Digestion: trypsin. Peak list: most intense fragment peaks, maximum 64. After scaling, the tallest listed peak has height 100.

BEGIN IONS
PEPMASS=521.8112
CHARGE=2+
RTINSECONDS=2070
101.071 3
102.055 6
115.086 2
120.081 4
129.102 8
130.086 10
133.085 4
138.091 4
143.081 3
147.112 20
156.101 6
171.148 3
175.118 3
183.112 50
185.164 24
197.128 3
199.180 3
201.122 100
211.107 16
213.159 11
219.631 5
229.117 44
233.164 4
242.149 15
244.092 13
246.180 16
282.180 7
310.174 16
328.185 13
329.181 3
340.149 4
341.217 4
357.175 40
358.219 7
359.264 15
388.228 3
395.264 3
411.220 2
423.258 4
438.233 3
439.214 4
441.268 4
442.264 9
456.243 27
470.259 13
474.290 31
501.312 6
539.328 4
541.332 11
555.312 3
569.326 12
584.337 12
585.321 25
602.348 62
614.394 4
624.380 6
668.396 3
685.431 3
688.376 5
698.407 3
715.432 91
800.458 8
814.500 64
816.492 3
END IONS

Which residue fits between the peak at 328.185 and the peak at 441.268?
The step is 113.083; leucine or isoleucine (L/I) has residue mass 113.084 and matches it.

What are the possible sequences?
EVVLQDIVK, confident

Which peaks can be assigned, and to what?
101.07 is Q immonium, 102.06 is a1+, 129.10 is y1-H2O+, 130.09 is y1-NH3+, 147.11 is y1+, 185.16 is internal-VL-CO, 201.12 is a2+, 211.11 is b2-H2O+, 213.16 is internal-VL, 229.12 is b2+, 242.15 is internal-LQ, 244.09 is internal-QD, 246.18 is y2+, 310.17 is b3-H2O+, 328.19 is b3+, 341.22 is internal-VLQ, 357.18 is internal-LQD, 358.22 is y6++, 359.26 is y3+, 423.26 is b4-H2O+, 441.27 is b4+, 456.24 is internal-VLQD, 470.26 is internal-LQDI, 474.29 is y4+, 541.33 is a5+, 569.33 is b5+, 584.34 is y5-H2O+, 585.32 is y5-NH3+, 602.35 is y5+, 698.41 is y6-NH3+, 715.43 is y6+, 814.50 is y7+